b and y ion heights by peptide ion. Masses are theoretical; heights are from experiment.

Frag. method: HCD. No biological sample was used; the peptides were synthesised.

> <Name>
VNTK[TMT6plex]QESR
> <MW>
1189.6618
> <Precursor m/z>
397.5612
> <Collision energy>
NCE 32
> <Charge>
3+
546.30   100 y7 2+
519.25   34 y4
489.28   65 y6 2+
438.76   23 y5 2+
391.19   11 y3
262.15   43 y2
214.12   12 b2
175.12   15 y1

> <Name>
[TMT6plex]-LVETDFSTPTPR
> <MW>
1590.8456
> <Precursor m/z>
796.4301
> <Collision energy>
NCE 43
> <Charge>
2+
1249.61   5 y11
1150.54   4 y10
1122.59   1 b8
1021.54   10 b7
934.51   10 b6
920.45   3 y8
805.42   32 y7
787.44   62 b5
672.41   9 b4
658.35   5 y6
571.37   29 b3
470.27   22 y4
442.32   39 b2
373.22   1 y3
343.25   100 b1
272.17   39 y2
175.12   25 y1

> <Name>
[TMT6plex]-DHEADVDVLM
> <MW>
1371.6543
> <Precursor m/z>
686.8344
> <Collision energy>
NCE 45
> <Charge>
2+
1011.46   8 b7
896.43   2 b6
797.36   19 b5
682.34   5 b4
612.31   4 b9 2+
611.30   14 b3
506.23   12 b7 2+
482.26   39 b2
448.72   3 b6 2+
399.18   100 b5 2+
345.20   25 b1
263.14   4 y2
150.06   8 y1

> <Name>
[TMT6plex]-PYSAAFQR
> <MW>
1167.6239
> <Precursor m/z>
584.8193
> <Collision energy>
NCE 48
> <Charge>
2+
866.46   1 b6
842.42   6 y7
719.39   33 b5
679.35   9 y6
648.36   63 b4
592.32   7 y5
577.32   59 b3
521.28   7 y4
490.29   22 b2
450.25   7 y3
327.22   2 b1
303.18   14 y2
175.12   100 y1

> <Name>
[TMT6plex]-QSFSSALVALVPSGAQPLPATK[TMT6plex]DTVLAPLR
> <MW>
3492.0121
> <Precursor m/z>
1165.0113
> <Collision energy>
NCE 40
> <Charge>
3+
1721.05   14 y14
1624.00   3 y13
1510.92   24 y12
1413.86   2 y11
1342.83   3 y10
1332.77   6 b11
1241.78   3 y9
1233.70   21 b10
1120.62   60 b9
1081.13   6 y19 2+
1049.58   46 b8
950.51   100 b7
884.52   6 y8
861.03   9 y14 2+
837.43   95 b6
812.50   2 y13 2+
769.49   41 y7
766.39   23 b5
755.96   25 y12 2+
679.36   12 b4
671.92   2 y10 2+
668.45   5 y6
592.33   12 b3
569.38   5 y5
456.29   7 y4
445.26   12 b2
385.26   10 y3
358.23   15 b1
175.12   10 y1
120.08   4 F immonium

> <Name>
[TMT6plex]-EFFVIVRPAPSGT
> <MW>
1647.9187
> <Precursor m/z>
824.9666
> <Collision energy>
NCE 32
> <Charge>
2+
1290.72   29 y12
1143.65   29 y11
996.58   29 y10
964.57   57 b6
897.52   57 y9
865.50   71 b5
784.43   43 y8
752.42   71 b4
685.36   100 y7
653.35   57 b3
506.28   43 b2
359.21   57 b1

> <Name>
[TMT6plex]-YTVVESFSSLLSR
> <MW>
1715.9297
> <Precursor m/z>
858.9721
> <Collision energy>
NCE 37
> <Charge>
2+
1542.83   21 b12
1455.79   7 b11
1342.71   7 b10
1324.71   100 y12
1229.63   18 b9
1223.66   41 y11
1142.59   15 b8
1124.59   76 y10
1055.56   12 b7
1025.53   52 y9
908.49   44 b6
896.48   68 y8
821.46   67 b5
809.45   14 y7
692.42   62 b4
662.86   3 y12 2+
662.38   14 y6
593.35   77 b3
575.35   24 y5
562.80   13 y10 2+
494.28   85 b2
488.32   9 y4
393.23   88 b1
375.24   8 y3
262.15   17 y2
175.12   79 y1

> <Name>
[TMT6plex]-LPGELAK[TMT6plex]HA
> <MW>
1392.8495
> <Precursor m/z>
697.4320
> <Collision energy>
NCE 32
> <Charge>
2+
1167.75   2 b7
1051.61   66 y8
954.56   2 y7
897.54   2 y6
810.49   2 b6
768.49   5 y5
739.46   3 b5
655.41   5 y4
652.91   25 b8 2+
626.37   6 b4
584.37   21 y3
526.31   36 y8 2+
477.78   1 y7 2+
440.31   1 b2
343.25   100 b1
227.11   6 y2